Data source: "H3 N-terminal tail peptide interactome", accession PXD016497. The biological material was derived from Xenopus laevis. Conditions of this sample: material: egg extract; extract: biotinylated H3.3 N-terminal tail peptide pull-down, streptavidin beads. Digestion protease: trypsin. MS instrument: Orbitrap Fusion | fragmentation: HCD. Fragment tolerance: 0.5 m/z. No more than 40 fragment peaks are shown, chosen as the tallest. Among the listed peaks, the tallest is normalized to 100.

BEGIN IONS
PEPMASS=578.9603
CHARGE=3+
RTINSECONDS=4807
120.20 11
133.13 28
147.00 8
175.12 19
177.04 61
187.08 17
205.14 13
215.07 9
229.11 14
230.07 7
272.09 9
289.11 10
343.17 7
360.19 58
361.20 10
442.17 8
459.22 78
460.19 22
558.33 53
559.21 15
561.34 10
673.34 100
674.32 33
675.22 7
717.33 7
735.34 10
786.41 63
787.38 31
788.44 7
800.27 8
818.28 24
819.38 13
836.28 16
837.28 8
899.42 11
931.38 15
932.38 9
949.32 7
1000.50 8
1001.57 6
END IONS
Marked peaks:
y1 175.12
y2 289.11
y3 360.19
y4 459.22
y5 558.33
y6 673.34
y7 786.41
y8 899.42
y9 1000.50
b2 205.14
b7 735.34
b8 836.28
b9 949.32
y2-NH3 272.09
y3-NH3 343.17
y4-NH3 442.17
b2-H2O 187.08
b7-H2O 717.33
b8-H2O 818.28
b9-H2O 931.38
a2 177.04
immonium F 120.20
y3 iso1 361.20
y5 iso1 559.21
y6 iso1 674.32
y7 iso1 787.38
b8-H2O iso1 819.38
b8 iso1 837.28
b9-H2O iso1 932.38
Peptide: GFGTDEQTIIDVVANR
Certainty: 99%
Theoretical neutral mass: 1733.8584 Da
Bond coverage: 10 of 15
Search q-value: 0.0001
Taxon: Xenopus laevis